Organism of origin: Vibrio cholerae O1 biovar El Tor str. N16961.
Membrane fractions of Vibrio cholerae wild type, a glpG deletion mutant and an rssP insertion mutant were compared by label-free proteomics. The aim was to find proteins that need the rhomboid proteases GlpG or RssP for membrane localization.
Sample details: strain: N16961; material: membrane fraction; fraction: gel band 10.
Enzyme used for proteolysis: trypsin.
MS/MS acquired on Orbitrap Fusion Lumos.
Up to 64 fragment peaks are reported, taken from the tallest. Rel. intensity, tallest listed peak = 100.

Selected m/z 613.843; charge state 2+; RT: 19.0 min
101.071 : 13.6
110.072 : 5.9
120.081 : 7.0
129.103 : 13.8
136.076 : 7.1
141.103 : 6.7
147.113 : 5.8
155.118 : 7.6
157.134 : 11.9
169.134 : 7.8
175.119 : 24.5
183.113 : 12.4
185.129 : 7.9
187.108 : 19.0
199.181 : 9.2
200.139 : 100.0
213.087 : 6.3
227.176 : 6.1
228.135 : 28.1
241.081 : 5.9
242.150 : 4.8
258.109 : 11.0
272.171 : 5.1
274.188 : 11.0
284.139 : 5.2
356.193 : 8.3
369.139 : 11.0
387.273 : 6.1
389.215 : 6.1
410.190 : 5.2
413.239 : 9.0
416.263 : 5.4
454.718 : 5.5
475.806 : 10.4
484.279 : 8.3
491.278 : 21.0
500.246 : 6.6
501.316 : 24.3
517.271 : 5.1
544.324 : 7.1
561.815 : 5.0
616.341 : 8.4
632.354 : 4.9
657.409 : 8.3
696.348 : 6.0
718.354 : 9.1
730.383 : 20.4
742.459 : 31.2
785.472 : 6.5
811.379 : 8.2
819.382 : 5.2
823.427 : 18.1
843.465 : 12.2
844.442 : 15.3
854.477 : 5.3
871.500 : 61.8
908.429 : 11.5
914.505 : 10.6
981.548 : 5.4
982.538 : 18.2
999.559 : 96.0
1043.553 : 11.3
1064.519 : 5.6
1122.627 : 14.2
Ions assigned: y1 (175.119); y2 (274.188); y3 (387.273); y4 (501.316); y6 (742.459); y7 (871.500); y8 (999.559); b2 (228.135); b3 (356.193); y7-NH3 (854.477); y8-H2O (981.548); y8-NH3 (982.538); y8-H2O 2+ (491.278); a2 (200.139); IQ internal (242.150); QE internal (258.109); immonium Q (101.071)
Suggested sequence: NIQEQINIVR (confidence 0.90)
Modified residues: none
Molecular formula: C52H91N17O17
Calculated mass: 1225.6779 Da
Explained intensity: 53%
Protein: Methyl-accepting chemotaxis protein (VC_1403, Q9KS57)
Taxon: Vibrio cholerae
Looks chimeric with: NNENKPWIINVQNQK [z=3] - y1 (147.113); y3 (389.215); y4 (517.271); y5 (616.341); y6 (730.383); y7 (843.465)